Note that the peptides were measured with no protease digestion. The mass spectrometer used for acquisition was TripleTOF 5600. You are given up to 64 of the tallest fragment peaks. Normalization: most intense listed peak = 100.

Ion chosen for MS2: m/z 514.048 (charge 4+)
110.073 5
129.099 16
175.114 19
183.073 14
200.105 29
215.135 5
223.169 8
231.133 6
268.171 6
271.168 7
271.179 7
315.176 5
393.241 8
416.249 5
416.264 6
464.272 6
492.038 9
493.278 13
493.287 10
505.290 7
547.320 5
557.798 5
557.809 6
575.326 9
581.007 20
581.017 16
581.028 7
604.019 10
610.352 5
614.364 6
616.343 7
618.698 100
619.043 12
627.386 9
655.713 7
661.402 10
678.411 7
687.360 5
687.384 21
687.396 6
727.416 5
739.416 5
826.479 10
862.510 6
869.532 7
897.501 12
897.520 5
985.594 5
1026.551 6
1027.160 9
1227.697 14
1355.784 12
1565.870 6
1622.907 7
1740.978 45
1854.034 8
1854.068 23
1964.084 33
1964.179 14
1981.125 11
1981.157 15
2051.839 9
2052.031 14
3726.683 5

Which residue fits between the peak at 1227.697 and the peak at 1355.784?
The spacing comes out at 128.087. That corresponds to lysine (K), residue mass 128.095.

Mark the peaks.
* 175.11 = y1
* 416.26 = y3
* 616.34 = y5
* 687.38 = y6
* 985.59 = y9
* 493.28 = y9++
* 557.80 = y10++
* 1227.70 = y11
* 614.36 = y11++
* 1355.78 = y12
* 678.41 = y12++
* 547.32 = y14+++
* 1740.98 = y15
* 581.01 = y15+++
* 1854.07 = y16
* 618.70 = y16+++
* 464.27 = y16++++
* 661.40 = y17+++
* 200.11 = b2
* 826.48 = b7
* 271.18 = y2-NH3
* 897.50 = y8-NH3
* 1622.91 = y14-NH3
* 862.51 = y15-NH3++
* 1964.08 = y17-H2O
* 183.07 = b2-NH3
* 619.04 = y16+++ isotope

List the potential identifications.
AQITQRKLEAARAAEQLR
Confidence: secure, 99%